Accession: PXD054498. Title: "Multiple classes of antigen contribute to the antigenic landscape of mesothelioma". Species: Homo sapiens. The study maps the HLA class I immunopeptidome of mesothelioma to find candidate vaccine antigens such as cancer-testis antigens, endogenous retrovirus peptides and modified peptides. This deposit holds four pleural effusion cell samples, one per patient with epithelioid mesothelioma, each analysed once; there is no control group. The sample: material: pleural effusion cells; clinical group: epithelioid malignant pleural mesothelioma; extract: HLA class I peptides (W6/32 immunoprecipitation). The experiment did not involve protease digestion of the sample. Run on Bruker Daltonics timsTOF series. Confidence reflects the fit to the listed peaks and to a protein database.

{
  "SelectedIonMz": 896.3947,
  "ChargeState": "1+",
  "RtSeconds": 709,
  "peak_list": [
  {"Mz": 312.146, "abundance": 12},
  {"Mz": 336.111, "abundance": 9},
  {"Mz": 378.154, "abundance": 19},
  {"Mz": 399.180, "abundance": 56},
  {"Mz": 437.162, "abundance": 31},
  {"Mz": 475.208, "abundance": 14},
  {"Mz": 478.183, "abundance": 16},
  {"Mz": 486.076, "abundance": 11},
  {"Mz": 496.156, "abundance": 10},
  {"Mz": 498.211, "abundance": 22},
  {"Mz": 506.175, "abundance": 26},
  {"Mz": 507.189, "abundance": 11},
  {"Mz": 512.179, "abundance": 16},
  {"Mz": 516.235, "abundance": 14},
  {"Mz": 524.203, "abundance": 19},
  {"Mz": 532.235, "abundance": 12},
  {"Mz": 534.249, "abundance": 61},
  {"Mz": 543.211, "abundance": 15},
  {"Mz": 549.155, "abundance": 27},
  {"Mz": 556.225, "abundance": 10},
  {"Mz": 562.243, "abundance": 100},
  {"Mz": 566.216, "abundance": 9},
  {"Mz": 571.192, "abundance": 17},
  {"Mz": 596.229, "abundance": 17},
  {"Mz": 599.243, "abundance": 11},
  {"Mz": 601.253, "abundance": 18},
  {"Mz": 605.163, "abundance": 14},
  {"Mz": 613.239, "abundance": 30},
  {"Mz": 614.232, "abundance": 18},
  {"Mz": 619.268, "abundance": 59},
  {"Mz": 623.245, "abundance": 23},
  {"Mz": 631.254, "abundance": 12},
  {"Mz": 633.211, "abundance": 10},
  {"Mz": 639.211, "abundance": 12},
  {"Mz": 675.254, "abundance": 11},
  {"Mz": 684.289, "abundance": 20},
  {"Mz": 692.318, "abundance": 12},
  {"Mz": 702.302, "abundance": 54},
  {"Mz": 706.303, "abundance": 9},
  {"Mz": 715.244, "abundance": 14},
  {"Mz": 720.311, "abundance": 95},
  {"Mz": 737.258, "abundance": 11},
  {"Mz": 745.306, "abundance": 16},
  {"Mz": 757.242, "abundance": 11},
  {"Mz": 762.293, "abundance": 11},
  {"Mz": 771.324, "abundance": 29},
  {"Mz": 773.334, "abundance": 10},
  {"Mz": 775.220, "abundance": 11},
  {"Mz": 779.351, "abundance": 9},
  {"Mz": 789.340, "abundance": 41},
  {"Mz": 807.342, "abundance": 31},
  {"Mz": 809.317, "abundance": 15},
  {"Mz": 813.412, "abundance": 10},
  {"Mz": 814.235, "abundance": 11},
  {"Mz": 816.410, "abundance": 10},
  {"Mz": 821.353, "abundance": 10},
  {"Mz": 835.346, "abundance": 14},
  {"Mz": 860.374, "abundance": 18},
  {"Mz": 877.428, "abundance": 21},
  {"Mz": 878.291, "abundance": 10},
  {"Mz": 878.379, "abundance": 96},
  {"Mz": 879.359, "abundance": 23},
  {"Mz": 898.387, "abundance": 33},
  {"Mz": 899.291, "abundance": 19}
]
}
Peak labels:
312.146: int PVD
336.111: int DYG
399.180: b4
437.162: int DYGT
475.208: int PVDY
498.211: y5
532.235: int PVDYG
534.249: a5
562.243: b5
601.253: b6-H2O
613.239: y6
614.232: y6 M+1
619.268: b6
692.318: a7
702.302: b7-H2O
720.311: b7
779.351: a8
807.342: b8
878.379: parent-H2O
879.359: parent-NH3
Interpretation: SPVDYGTSA (high, 99%)
Calculated mass: 895.3923 Da | Precursor error: -5.5 ppm | Cleavages seen: 6 of 8 | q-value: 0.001 | Protein's organism: Homo sapiens